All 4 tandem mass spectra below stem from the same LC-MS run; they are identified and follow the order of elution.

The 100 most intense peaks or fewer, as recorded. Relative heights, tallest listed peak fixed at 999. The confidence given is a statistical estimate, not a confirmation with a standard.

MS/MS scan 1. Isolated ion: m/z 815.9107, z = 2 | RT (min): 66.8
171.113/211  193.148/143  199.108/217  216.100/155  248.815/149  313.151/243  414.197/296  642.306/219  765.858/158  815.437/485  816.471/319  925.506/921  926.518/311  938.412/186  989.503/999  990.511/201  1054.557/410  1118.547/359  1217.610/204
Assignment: TPSQVEPLNTEIM[Oxidation]R
Est. probability: 0.90
Mods: oxidation on M13
Explained intensity: 63%
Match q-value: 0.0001
Annotation: 989.503: y8 | 1118.547: y9 | 1217.610: y10 | 199.108: b2 | 414.197: b4 | 642.306: b6 | 925.506: y8-CH4SO | 171.113: a2 | 313.151: int. PSQ | 990.511: y8 isotope

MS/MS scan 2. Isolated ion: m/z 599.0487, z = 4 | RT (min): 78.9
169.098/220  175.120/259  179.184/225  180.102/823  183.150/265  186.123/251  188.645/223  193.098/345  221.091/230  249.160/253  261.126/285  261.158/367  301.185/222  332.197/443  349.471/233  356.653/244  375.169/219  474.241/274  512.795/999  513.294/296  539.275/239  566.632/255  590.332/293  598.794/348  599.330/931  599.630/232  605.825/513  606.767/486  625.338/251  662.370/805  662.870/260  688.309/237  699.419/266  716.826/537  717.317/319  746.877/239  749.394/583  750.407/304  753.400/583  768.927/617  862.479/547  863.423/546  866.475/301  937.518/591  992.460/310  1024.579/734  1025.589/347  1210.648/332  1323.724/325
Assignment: NLDHGVLLVGYGYEGTDSNKNK
Est. probability: 0.90
Mods: none
Explained intensity: 21%
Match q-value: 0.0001
Annotation: 261.158: y2 | 590.332: y5 | 863.423: y8 | 992.460: y9 | 606.767: y11++ | 688.309: y12++ | 716.826: y13++ | 749.394: b7 | 862.479: b8

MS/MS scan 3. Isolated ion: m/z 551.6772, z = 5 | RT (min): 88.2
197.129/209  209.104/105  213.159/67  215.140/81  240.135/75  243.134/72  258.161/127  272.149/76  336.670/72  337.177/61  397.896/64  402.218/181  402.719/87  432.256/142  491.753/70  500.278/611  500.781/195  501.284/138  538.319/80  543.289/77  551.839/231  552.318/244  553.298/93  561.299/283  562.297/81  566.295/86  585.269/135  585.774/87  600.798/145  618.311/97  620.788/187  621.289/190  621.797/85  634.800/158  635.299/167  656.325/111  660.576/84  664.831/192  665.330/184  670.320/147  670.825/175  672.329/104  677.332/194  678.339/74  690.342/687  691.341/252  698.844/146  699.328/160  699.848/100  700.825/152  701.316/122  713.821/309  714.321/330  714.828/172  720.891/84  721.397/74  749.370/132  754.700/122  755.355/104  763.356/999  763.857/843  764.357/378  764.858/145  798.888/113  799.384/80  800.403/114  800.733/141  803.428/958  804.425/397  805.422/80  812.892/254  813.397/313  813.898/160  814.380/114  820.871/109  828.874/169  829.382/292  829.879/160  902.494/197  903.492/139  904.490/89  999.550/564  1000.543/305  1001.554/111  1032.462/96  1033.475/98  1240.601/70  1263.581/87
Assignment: VWAHYEERPVEEVMPVLEEKER
Est. probability: 0.90
Mods: none
Explained intensity: 55%
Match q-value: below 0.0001
Annotation: 432.256: y3 | 561.299: y4 | 690.342: y5 | 803.428: y6 | 402.218: y6++ | 902.494: y7 | 999.550: y8 | 500.278: y8++ | 698.844: b11++ | 763.356: b12++ | 812.892: b13++ | 543.289: y4-H2O | 272.149: y4-H2O++ | 672.329: y5-H2O | 336.670: y5-H2O++ | 258.161: a2 | 197.129: int. PV | 209.104: int. AH | 213.159: int. VL | 215.140: int. LE-CO | 243.134: int. LE | 402.719: y6++ isotope | 500.781: y8++ isotope | 501.284: y8++ 2nd isotope | 691.341: y5 isotope | 763.857: b12++ isotope | 764.357: b12++ 2nd isotope | 764.858: b12++ 3rd isotope | 804.425: y6 isotope | 805.422: y6 2nd isotope | 813.397: b13++ isotope | 813.898: b13++ 2nd isotope | 903.492: y7 isotope | 904.490: y7 2nd isotope

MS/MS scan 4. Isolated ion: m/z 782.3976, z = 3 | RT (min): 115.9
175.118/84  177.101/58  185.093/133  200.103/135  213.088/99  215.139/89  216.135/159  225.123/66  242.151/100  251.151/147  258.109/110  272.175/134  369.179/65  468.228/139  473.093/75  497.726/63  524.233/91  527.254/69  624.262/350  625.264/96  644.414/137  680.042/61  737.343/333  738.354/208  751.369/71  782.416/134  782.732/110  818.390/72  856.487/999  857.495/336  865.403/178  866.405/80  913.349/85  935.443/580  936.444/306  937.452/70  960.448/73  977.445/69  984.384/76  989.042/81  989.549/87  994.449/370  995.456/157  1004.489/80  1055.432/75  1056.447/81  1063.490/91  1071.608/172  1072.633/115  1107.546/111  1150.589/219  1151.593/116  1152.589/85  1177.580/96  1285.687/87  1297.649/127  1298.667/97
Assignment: HTLQLQGLDSGFIPSVQDFDK
Est. probability: 0.90
Mods: none
Explained intensity: 22%
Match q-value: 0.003
Annotation: 524.233: y4 | 751.369: y6 | 935.443: y8 | 468.228: y8++ | 1150.589: b11 | 1297.649: b12 | 1177.580: y10-H2O | 936.444: y8 isotope | 937.452: y8 2nd isotope | 1151.593: b11 isotope | 1152.589: b11 2nd isotope
Probably co-isolated: LHDEEIQELQAQIQEQHVQIDVDVSKPDLTAALR (5+, m/z 782.61): 175.118: y1 | 251.151: b2 | 624.262: b5 | 737.343: b6 | 856.487: y8 | 865.403: b7 | 994.449: b8 | 1071.608: y10

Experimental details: This one is from Mus musculus. The digesting enzyme was trypsin. Tandem mass spectra were obtained on Orbitrap Exploris 480 by means of HCD fragmentation.